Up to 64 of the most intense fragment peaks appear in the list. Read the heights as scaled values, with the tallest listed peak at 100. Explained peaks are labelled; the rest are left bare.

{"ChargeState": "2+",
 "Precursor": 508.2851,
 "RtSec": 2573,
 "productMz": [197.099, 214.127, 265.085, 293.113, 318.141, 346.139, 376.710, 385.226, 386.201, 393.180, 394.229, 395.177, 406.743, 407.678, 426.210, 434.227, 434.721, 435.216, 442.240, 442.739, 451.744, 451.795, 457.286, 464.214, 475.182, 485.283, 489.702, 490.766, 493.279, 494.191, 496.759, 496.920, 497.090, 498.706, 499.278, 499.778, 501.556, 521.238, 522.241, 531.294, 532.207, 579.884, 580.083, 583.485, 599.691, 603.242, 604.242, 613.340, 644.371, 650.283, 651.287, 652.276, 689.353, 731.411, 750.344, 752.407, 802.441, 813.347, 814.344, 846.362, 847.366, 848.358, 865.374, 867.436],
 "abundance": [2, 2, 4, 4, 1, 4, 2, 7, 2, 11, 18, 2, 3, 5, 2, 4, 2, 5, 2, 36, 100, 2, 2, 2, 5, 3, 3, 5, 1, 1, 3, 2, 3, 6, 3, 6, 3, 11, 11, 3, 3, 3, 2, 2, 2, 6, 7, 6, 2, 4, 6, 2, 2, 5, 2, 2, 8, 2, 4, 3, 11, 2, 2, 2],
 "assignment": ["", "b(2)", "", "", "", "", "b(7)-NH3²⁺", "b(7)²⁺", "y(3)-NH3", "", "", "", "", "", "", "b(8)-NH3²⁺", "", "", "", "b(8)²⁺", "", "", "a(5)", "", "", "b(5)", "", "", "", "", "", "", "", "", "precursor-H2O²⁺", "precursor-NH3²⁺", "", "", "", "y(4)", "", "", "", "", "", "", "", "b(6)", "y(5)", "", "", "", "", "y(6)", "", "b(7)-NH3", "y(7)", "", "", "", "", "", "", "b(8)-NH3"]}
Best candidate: GRASIQRDL
Probability: 99%
PTMs: none; Theoretical neutral mass: 1014.5570 Da; Precursor mass error: -1.4 ppm; Intensity explained: 25%; Backbone bonds with an ion: 7 of 8; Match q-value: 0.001; Taxon: Homo sapiens; Neutral mass: 1014.556 Da

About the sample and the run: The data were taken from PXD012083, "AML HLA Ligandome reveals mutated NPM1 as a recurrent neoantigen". Sample from Homo sapiens. The study profiles HLA class I and class II (HLA-DR) ligandomes of primary acute myeloid leukemia tumor samples and two AML cell lines to look for endogenous neoantigens from recurrent shared mutations such as NPM1. Thirteen patient PBMC samples were each measured three times with complementary acquisition methods on an Orbitrap Elite, and the cell lines were measured on a Fusion Lumos. The sample: material: peripheral blood mononuclear cells; clinical group: acute myeloid leukemia; extract: HLA-bound peptides (immunoprecipitation). Which protease was used? None; the peptides were measured undigested. MS2 fragmentation method: CID.